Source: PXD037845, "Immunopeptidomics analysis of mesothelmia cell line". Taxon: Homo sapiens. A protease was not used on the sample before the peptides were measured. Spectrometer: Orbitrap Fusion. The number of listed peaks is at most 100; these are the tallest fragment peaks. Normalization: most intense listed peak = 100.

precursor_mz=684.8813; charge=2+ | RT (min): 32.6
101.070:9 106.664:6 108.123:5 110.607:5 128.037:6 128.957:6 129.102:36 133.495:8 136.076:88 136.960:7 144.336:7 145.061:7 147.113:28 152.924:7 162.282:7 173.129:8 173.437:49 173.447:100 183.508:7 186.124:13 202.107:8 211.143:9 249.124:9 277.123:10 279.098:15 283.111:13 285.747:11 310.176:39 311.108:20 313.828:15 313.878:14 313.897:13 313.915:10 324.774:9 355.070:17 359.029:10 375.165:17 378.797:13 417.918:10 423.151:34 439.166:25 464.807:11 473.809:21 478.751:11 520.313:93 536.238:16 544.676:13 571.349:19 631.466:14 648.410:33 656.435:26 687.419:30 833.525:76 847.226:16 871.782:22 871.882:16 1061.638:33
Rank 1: GSYDLGKKPIYK, confident, 99%
Error: +2.3 ppm
Bond coverage: 8 of 11
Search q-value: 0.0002
From protein: Syndecan-4 (SDC4, P31431)
Residues: 178-189
Protein's organism: Homo sapiens
Observed mass: 1367.748 Da
Identified fragments: y(1)-H2O = 129.10; imm Y = 136.08; b(2) = 145.06; y(1) = 147.11; y(2) = 310.18; b(4) = 423.15; y(8)++ = 473.81; y(4) = 520.31; b(5) = 536.24; y(5) = 648.41; y(7) = 833.53; y(9) = 1061.64